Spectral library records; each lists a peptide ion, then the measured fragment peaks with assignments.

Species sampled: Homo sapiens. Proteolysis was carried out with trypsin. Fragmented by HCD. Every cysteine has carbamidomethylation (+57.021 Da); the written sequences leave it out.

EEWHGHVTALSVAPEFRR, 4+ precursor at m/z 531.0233
102.055	7	a1+
110.072	100	immonium H
120.081	8	immonium F
159.092	22	immonium W
175.119	18	y1+
195.088	11	int. HG
210.793	8	?
210.803	12	?
210.808	16	?
231.097	10	a2+
239.648	13	y3++
247.130	9	?
258.099	9	?
275.125	21	?
279.161	19	?
311.117	11	?
352.695	11	y5++
365.656	12	?
379.653	11	b6-H2O++
388.214	9	y6++
388.659	8	b6++
394.174	8	?
414.860	18	?
415.193	24	?
424.196	9	?
429.188	8	b7-H2O++
437.749	8	y7++
470.707	11	?
479.712	16	b8-H2O++
481.264	56	y8++
496.224	10	?
496.425	15	?
506.226	11	?
513.951	13	y14+++
515.231	14	b9-H2O++
517.235	8	?
517.485	8	?
522.016	19	?
522.267	15	?
526.519	36	precursor-H2O++++
526.769	41	precursor-NH3++++
537.807	38	y9++
551.752	8	?
553.258	24	?
559.638	14	y15+++
559.972	15	y15+++ M+1
573.325	61	y10++
585.235	9	?
585.766	11	?
586.016	11	?
597.939	10	?
620.029	10	?
621.666	10	y16+++
621.790	12	?
621.999	15	y16+++ M+1
623.849	86	y11++
632.015	18	?
635.768	7	?
673.384	19	y12++
694.297	9	?
704.384	8	y5+
758.302	27	b6-H2O+
770.425	18	y14++
776.312	13	b6+
Est. probability: 0.99